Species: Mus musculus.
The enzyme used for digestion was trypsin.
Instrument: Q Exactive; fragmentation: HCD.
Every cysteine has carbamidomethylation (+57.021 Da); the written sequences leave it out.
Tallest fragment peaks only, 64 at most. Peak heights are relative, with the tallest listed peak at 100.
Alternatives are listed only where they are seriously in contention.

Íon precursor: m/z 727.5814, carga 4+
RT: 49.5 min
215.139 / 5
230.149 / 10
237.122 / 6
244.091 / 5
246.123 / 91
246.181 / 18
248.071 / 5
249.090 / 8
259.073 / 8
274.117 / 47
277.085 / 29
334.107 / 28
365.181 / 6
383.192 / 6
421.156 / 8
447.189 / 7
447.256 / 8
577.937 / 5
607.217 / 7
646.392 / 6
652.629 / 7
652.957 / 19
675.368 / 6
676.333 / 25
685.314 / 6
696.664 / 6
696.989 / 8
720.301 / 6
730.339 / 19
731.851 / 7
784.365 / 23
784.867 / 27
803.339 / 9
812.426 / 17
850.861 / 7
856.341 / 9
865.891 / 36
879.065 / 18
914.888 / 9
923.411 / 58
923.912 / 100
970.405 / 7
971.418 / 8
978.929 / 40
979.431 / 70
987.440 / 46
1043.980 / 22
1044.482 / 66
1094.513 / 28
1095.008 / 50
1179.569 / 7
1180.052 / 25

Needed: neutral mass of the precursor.
The value is 2906.296 Da, the product of (m/z − 1.00728) and 4.

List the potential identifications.
SWM[Oxidation]EGLTLQDYSEHCK[GG]HNESVVK, 99%

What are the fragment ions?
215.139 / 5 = internal LT
230.149 / 10 = ?
237.122 / 6 = ?
244.091 / 5 = internal QD
246.123 / 91 = a_2
246.181 / 18 = y_2
248.071 / 5 = ?
249.090 / 8 = internal M[Oxidation]E-CO
259.073 / 8 = internal M[Oxidation]E-H2O
274.117 / 47 = b_2
277.085 / 29 = internal M[Oxidation]E
334.107 / 28 = internal M[Oxidation]EG
365.181 / 6 = ?
383.192 / 6 = ?
421.156 / 8 = b_3
447.189 / 7 = internal M[Oxidation]EGL
447.256 / 8 = ?
577.937 / 5 = ?
607.217 / 7 = b_5
646.392 / 6 = ?
652.629 / 7 = ?
652.957 / 19 = ?
675.368 / 6 = y_6
676.333 / 25 = y_10²⁺
685.314 / 6 = ?
696.664 / 6 = ?
696.989 / 8 = ?
720.301 / 6 = b_6
730.339 / 19 = ?
731.851 / 7 = y_11-H2O²⁺
784.365 / 23 = y_12²⁺
784.867 / 27 = y_12²⁺ iso1
803.339 / 9 = b_7-H2O
812.426 / 17 = y_7
850.861 / 7 = ?
856.341 / 9 = ?
865.891 / 36 = y_13²⁺
879.065 / 18 = ?
914.888 / 9 = y_14-NH3²⁺
923.411 / 58 = y_14²⁺
923.912 / 100 = y_14²⁺ iso1
970.405 / 7 = ?
971.418 / 8 = ?
978.929 / 40 = y_15-NH3²⁺
979.431 / 70 = y_15-NH3²⁺ iso1
987.440 / 46 = y_15²⁺
1043.980 / 22 = y_16²⁺
1044.482 / 66 = b_9-H2O
1094.513 / 28 = y_17²⁺
1095.008 / 50 = y_17²⁺ iso1
1179.569 / 7 = y_19²⁺
1180.052 / 25 = ?

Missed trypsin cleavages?
No.

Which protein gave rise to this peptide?
26S proteasome non-ATPase regulatory subunit 14 (Psmd14, O35593), residues 224 to 246.

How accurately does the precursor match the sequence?
Calculation gives m/z 727.5814, hence an error of +0.1 ppm.

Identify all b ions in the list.
b2, b3, b5 and b6.